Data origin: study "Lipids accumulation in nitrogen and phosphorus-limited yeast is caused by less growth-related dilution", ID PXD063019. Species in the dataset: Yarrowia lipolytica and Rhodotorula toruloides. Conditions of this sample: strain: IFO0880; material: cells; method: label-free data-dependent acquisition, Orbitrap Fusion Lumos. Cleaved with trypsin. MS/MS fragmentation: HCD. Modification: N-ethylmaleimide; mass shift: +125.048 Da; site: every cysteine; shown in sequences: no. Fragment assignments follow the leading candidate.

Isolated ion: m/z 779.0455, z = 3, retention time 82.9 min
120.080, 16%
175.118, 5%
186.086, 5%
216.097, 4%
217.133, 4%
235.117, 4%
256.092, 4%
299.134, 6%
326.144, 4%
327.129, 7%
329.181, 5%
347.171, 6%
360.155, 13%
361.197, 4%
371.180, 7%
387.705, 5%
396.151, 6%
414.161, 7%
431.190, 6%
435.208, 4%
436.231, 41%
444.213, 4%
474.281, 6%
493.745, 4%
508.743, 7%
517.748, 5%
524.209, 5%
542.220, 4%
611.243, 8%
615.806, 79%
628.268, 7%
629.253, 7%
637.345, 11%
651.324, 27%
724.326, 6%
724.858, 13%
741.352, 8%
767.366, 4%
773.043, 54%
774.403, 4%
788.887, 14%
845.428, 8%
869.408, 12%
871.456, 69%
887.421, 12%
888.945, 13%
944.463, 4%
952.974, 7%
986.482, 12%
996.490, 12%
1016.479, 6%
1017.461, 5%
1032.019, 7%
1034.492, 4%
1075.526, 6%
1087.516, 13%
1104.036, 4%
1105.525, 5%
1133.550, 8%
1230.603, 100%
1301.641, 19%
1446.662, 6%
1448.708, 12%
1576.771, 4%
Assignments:
1230.603  y9
615.806  y9^2
871.456  y6
773.043  precursor-H2O^3
436.231  y6^2
651.324  y10^2
1301.641  y10
120.080  imm. F
788.887  y12^2
888.945  y14^2
724.858  y11^2
360.155  internal-PFD
1087.516  b11-H2O
887.421  b9
986.482  y7
1448.708  y11
869.408  b9-H2O
996.490  y16^2
637.345  y4
845.428  y13^2
1133.550  y8
741.352  b8-H2O
629.253  b7-NH3
952.974  y15^2
414.161  b5-NH3
628.268  b7-H2O
327.129  b4-NH3
431.190  b5
474.281  y3
1016.479  b10-H2O
347.171  internal-QFA
1446.662  b14-H2O
1075.526  y18^2
387.705  y5^2
1105.525  b11
186.086  b2
329.181  internal-QSI
1017.461  b10-NH3
175.118  y1
1104.036  y19^2
361.197  y2
235.117  internal-PH
1576.771  y12
542.220  b6-NH3
493.745  y7^2
216.097  internal-SQ
1034.492  b10
326.144  b4-H2O
944.463  y15-NH3^2
256.092  b3-NH3
774.403  y5
Match: QGSASQSIQFAPFDPHYLWR (99%)
Modifications: none
Calculated mass: 2334.1182 Da
Precursor error: -1.5 ppm
Matched intensity: 91%
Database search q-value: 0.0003
Order not shown by the fragments: S3-A4